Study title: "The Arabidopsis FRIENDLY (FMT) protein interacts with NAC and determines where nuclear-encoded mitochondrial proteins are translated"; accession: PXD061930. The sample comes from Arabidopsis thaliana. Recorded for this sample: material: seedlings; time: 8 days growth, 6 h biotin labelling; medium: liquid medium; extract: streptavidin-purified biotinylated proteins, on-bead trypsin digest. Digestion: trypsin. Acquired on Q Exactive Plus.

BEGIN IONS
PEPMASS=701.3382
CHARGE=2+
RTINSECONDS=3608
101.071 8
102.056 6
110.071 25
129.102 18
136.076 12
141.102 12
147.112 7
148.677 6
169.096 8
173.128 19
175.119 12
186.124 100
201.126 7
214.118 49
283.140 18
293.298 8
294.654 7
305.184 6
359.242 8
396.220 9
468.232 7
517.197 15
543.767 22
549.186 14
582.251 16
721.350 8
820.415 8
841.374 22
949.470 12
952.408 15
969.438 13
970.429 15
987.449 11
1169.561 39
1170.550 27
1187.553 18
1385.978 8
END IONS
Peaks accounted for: 102.056 = imm E, 110.071 = imm H, 129.102 = y1-H2O, 147.112 = y1, 186.124 = y2-H2O, 305.184 = y3, 543.767 = y10++, 582.251 = b5, 721.350 = y7, 820.415 = y8, 949.470 = y9
Sequence: DTVHEVTSPMTGK [very high]
Calculated monoisotopic mass: 1400.6606 Da
Backbone bonds with an ion: 6 of 12
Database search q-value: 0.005
Residues the ladder does not order: D1-V3, T7-M10, T11-G12